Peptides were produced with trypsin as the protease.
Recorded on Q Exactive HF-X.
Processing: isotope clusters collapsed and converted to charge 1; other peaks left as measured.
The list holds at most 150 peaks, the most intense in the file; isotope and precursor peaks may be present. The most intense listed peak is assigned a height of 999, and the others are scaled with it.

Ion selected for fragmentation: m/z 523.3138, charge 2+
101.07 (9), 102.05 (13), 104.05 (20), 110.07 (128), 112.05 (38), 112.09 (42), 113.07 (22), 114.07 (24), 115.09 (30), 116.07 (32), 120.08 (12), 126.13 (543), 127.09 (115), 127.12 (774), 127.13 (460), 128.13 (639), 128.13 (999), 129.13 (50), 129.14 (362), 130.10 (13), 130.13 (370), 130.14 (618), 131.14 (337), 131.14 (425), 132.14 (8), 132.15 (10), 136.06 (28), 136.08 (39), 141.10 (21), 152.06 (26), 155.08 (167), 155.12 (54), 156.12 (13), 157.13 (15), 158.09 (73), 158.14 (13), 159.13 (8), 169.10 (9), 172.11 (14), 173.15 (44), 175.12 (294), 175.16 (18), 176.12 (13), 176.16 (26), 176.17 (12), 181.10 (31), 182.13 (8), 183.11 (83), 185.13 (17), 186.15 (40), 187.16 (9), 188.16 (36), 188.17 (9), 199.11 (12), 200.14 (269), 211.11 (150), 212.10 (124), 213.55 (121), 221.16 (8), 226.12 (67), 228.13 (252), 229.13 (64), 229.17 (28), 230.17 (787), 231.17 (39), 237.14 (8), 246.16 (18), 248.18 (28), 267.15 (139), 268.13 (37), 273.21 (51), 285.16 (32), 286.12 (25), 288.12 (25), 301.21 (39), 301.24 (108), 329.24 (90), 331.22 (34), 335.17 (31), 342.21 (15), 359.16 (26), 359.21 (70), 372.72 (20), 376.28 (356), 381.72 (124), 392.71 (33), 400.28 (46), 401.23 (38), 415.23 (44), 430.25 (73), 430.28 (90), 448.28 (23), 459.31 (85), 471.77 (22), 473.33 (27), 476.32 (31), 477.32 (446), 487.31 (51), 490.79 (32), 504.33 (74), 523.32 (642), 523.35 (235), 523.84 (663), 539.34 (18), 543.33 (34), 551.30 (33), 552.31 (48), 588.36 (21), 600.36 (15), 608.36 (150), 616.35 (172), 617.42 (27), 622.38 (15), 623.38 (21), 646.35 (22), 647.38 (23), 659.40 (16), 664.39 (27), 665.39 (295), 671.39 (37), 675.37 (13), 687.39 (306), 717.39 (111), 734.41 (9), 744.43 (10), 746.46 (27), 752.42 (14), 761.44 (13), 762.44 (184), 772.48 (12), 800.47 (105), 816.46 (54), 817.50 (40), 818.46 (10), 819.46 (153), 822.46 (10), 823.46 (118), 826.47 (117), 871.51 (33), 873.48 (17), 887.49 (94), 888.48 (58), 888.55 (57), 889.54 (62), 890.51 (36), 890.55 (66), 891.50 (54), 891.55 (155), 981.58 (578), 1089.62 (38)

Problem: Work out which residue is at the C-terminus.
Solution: Arginine, i.e. R.

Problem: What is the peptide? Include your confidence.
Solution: [+229.1629]-VASEALAR
Estimated confidence: 98%
Competing matches: none

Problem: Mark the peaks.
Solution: 175.12 -> y1 | 246.16 -> y2 | 430.28 -> y4 | 646.35 -> y6 | 717.39 -> y7 | 329.24 -> b1 | 400.28 -> b2 | 487.31 -> b3 | 616.35 -> b4 | 687.39 -> b5 | 800.47 -> b6 | 871.51 -> b7 | 158.09 -> y1-NH3 | 229.13 -> y2-NH3 | 342.21 -> y3-NH3 | 301.24 -> a1 | 459.31 -> a3 | 588.36 -> a4 | 659.40 -> a5 | 772.48 -> a6 | 523.32 -> precursor++ | 102.05 -> imm E | 112.09 -> imm R-NH3 | 230.17 -> cleaved tag | 126.13 -> reporter | 127.12 -> reporter | 127.13 -> reporter | 128.13 -> reporter | 128.13 -> reporter | 129.13 -> reporter | 129.14 -> reporter | 130.13 -> reporter | 130.14 -> reporter | 131.14 -> reporter | 131.14 -> reporter | 132.14 -> reporter isotope | 132.15 -> reporter isotope | 176.12 -> y1 isotope | 231.17 -> cleaved tag isotope

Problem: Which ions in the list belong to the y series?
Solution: y1, y2, y4, y6 and y7.

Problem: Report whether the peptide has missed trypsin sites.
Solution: There are none.

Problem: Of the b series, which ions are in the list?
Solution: b1, b2, b3, b4, b5, b6 and b7.